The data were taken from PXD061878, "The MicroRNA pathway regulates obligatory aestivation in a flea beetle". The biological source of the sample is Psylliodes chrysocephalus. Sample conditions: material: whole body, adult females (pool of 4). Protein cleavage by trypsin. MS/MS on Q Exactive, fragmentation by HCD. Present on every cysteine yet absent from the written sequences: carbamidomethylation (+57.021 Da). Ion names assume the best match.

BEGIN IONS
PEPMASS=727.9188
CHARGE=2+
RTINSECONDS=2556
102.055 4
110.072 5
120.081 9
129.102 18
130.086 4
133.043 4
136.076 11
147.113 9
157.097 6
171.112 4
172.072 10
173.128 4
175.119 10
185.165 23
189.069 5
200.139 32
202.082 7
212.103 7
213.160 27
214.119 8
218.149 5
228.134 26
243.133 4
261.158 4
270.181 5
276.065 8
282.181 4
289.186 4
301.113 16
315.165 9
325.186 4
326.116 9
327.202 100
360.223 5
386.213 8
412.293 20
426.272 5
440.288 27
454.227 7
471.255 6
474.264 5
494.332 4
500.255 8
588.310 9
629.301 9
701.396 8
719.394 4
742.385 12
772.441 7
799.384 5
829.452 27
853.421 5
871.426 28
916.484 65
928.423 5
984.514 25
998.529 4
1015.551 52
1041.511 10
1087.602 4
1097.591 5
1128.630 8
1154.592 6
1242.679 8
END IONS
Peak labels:
  147.11 y1 +K
  218.15 y2 +A
  289.19 y3 +A
  360.22 y4 +A
  474.26 y5 +N
  588.31 y6 +N
  701.40 y7 +L
  829.45 y9 +GA
  916.48 y10 +S
  1015.55 y11 +V
  1128.63 y12 +I
  1242.68 y13 +N
  213.16 b2 +IV
  327.20 b3 +N
  440.29 b4 +I
  129.10 y1-H2O
  130.09 y1-NH3
  200.14 y2-H2O
  998.53 y11-NH3
  185.17 a2
  412.29 a4
  214.12 internal VN
  228.13 internal NI
  315.17 internal VSGA
  426.27 internal VNIV
Candidate sequences:
  IVNIVSGALNNAAAK (very strong, 99%)
Modifications: none; Elemental formula: C63H111N19O20; Theoretical neutral mass: 1453.8253 Da; Mass error: -1.5 ppm; Backbone bonds with an ion: 12 of 14; From protein: serine--tRNA ligase (PSYICH_LOCUS1604, A0A9P0CKZ0); Position in protein: 362-376; Taxon: Psylliodes chrysocephalus; Order not shown by the fragments: I1-V2, G7-A8